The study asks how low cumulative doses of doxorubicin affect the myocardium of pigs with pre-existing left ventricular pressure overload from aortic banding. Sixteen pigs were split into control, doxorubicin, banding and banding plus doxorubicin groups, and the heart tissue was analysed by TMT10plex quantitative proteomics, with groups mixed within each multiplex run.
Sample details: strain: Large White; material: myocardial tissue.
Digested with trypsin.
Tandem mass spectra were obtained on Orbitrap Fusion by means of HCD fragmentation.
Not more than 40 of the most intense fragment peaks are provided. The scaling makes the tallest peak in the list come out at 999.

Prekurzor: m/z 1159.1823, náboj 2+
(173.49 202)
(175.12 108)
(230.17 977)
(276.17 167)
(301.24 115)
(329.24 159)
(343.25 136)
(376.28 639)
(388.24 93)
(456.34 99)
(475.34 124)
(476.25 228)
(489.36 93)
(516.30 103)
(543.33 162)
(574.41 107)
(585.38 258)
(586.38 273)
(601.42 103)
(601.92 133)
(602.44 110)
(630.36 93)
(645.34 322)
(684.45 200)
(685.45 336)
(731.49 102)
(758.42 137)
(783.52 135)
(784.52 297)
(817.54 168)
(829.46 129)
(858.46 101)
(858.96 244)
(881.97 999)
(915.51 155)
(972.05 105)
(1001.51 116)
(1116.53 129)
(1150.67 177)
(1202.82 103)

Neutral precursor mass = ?
It comes to 2316.350 Da, via (m/z − 1.00728) × 2.

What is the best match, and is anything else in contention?
(tmt)-GTQEIAGDDK(tmt)IELIK(tmt)
ID confidence: secure
Close rivals: none

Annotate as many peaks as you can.
- 230.17: cleaved tag
- 376.28: y1
- 645.34: b4
- 1150.67: prec-NH3++
- 758.42: b5
- 1116.53: b9
- 829.46: b6
- 1001.51: b8
- 602.44: y3
- 516.30: b3
- 731.49: y4
- 858.46: b12++
- 388.24: b2
- 489.36: y2